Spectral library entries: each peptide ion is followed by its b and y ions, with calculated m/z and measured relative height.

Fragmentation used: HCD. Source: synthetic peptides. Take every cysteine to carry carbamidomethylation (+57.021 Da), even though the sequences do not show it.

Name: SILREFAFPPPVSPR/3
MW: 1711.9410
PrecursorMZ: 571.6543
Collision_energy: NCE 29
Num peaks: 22
175.119 1 y1
201.123 3 b2
278.166 12 y5 2+
326.692 55 y6 2+
359.204 3 y3
375.219 92 y7 2+
409.232 1 b7 2+
448.753 1 y8 2+
458.272 4 y4
470.309 3 b4
482.766 1 b8 2+
531.293 1 b9 2+
555.325 53 y5
599.351 1 b5
652.378 86 y6
746.420 5 b6
749.430 47 y7
756.920 4 y13 2+
817.457 48 b7
896.499 1 y8
964.525 100 b8
1061.578 1 b9

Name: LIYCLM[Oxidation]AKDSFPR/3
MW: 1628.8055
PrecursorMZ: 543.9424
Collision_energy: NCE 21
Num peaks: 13
175.119 1 y1
227.175 15 b2
272.172 1 y2
375.201 1 y6 2+
390.239 1 b3
419.240 1 y3
484.237 1 y8 2+
540.779 3 y9 2+
550.269 1 b4
620.794 7 y10 2+
621.299 5 y5
702.326 100 y11 2+
758.868 8 y12 2+

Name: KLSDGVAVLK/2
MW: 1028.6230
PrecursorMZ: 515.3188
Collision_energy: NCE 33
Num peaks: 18
147.113 36 y1
242.186 17 b2
260.197 35 y2
329.218 2 b3
336.190 1 b7 2+
359.265 12 y3
430.302 14 y4
444.245 8 b4
501.267 7 b5
529.371 2 y5
586.392 21 y6
600.335 8 b6
671.372 28 b7
701.419 11 y7
770.441 40 b8
788.451 100 y8
883.525 11 b9
901.535 57 y9

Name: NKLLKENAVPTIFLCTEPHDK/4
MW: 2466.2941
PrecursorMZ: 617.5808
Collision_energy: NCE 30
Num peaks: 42
147.113 15 y1
200.103 2 y3 2+
243.145 15 b2
248.629 4 y4 2+
262.140 14 y2
299.208 1 b5 2+
313.151 1 y5 2+
356.229 18 b3
363.674 5 y6 2+
369.889 1 b10 3+
399.199 13 y3
403.571 2 b11 3+
443.690 31 y7 2+
456.269 9 b8 2+
469.313 33 b4
486.575 15 y12 3+
490.289 2 b13 3+
496.251 100 y4
500.232 22 y8 2+
505.803 26 b9 2+
554.330 10 b10 2+
573.766 15 y9 2+
604.854 61 b11 2+
625.294 16 y5
630.308 6 y10 2+
661.396 79 b12 2+
680.832 3 y11 2+
726.342 57 y6
729.358 50 y12 2+
734.930 33 b13 2+
742.393 5 y19 3+
778.893 4 y13 2+
791.472 5 b14 2+
886.372 91 y7
911.531 8 b8
999.456 39 y8
1010.599 32 b9
1146.525 20 y9
1208.700 2 b11
1259.609 4 y10
1321.784 2 b12
1457.709 2 y12

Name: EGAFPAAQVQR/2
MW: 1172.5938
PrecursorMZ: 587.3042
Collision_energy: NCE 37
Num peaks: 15
175.119 7 y1
187.071 16 b2
258.108 22 b3
303.178 3 y2
385.219 17 y7 2+
402.246 4 y3
405.177 1 b4
458.754 1 y8 2+
530.305 6 y4
601.342 18 y5
672.379 22 y6
769.432 100 y7
916.500 6 y8
987.537 1 y9
1044.558 1 y10

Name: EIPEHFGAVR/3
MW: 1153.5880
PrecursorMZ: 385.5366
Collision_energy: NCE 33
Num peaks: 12
175.119 38 y1
243.134 2 b2
274.187 6 y2
275.161 2 y5 2+
343.690 50 y6 2+
345.224 12 y3
402.246 86 y4
408.212 8 y7 2+
456.738 15 y8 2+
549.314 100 y5
686.373 38 y6
815.416 18 y7

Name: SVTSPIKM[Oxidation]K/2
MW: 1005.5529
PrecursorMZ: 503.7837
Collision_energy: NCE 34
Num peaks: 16
147.113 13 y1
187.108 86 b2
288.155 19 b3
294.148 23 y2
316.694 45 y5 2+
360.210 16 y6 2+
375.187 3 b4
410.733 34 y7 2+
422.243 26 y3
460.268 6 y8 2+
535.327 7 y4
585.324 1 b6
632.380 100 y5
719.412 41 y6
820.460 90 y7
860.455 4 b8

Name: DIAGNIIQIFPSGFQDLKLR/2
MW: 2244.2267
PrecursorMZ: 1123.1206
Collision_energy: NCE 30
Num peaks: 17
175.119 10 y1
229.118 12 b2
288.203 7 y2
300.155 8 b3
471.220 25 b5
529.382 16 y4
584.304 49 b6
697.388 12 b7
825.446 11 b8
938.531 11 b9
973.547 6 y17 2+
1063.589 7 y9
1160.642 100 y10
1307.711 72 y11
1420.795 35 y12
1548.853 37 y13
1661.937 24 y14

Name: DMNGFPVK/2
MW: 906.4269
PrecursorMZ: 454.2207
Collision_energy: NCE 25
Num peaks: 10
147.113 24 y1
246.181 5 y2
247.075 59 b2
343.234 65 y3
361.118 2 b3
396.707 3 y7 2+
418.139 3 b4
490.302 15 y4
547.324 44 y5
661.367 100 y6